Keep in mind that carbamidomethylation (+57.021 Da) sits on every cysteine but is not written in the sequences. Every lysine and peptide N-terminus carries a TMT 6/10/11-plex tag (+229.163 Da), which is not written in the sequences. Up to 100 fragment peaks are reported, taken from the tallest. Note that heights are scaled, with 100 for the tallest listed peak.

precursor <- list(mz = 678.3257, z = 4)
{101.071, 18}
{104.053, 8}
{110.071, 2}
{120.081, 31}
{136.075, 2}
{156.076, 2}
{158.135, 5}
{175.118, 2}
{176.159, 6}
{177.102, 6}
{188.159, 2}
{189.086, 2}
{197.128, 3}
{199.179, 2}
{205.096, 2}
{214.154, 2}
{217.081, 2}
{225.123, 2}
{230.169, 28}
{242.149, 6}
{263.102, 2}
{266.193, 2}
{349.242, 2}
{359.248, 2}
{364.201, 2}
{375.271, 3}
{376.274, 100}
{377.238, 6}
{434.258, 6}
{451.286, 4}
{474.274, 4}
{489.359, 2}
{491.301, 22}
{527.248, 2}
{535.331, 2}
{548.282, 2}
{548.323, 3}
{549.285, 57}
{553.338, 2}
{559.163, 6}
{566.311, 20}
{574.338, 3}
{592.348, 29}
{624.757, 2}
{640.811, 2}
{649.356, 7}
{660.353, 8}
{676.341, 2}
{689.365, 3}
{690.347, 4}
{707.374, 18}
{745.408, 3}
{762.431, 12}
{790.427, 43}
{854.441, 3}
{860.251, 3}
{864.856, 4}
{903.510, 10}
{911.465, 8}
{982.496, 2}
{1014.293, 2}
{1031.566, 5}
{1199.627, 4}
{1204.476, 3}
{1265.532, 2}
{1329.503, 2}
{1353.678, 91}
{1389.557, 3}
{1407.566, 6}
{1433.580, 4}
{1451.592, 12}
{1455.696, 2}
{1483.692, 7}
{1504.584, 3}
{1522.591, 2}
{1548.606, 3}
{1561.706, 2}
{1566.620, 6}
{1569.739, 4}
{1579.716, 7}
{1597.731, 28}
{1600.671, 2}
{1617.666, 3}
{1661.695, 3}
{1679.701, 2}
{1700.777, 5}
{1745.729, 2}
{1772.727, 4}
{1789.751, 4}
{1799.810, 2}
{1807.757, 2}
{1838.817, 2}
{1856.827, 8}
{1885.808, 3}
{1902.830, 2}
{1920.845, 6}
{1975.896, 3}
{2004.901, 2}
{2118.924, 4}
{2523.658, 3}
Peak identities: immonium Q at 101.071, immonium M at 104.053, immonium F at 120.081, internal-GF-CO at 177.102, internal-DT-CO at 189.086, internal-GF at 205.096, internal-QI-CO at 214.154, internal-DT at 217.081, whole tag at 230.169, internal-QI at 242.149, internal-FD at 263.102, a1 at 349.242, y1-NH3 at 359.248, y1 at 376.274, b1 at 377.238, b2 at 434.258, y2-NH3 at 474.274, y2 at 491.301, b3 at 549.285, y3-H2O at 574.338, y3 at 592.348, y4-H2O at 689.365, y4-NH3 at 690.347, y4 at 707.374, a5 at 762.431, b5 at 790.427, y5 at 854.441, b6 at 903.510, y6 at 911.465, y7 at 982.496, b7 at 1031.566, y11-H2O at 1433.580, y11 at 1451.592, a11 at 1455.696, b11 at 1483.692, y12-H2O at 1548.606, y12 at 1566.620, a12 at 1569.739, b12-H2O at 1579.716, b12 at 1597.731, y13-H2O at 1661.695, y13 at 1679.701, y14-H2O at 1789.751, b14 at 1799.810, y14 at 1807.757, b15-H2O at 1838.817, b15 at 1856.827, y15-H2O at 1902.830, y15 at 1920.845, b17 at 2118.924
Candidate peptides:
1. FGDQILQIDGENMAGFDTDK + a potassium ion in place of a proton (+37.956 Da) (site open), probable, 90%
From protein: PDZ domain-containing protein (NEMVEDRAFT_v1g101975, A7S2D9)
Position in protein: 116-135
Taxon: Nematostella vectensis

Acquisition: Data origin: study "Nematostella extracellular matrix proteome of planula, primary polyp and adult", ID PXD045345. Biological source: Nematostella vectensis. Sample details: material: decellularized mesoglea (extracellular matrix). The proteins underwent trypsin digestion. Analysis was carried out on Q Exactive.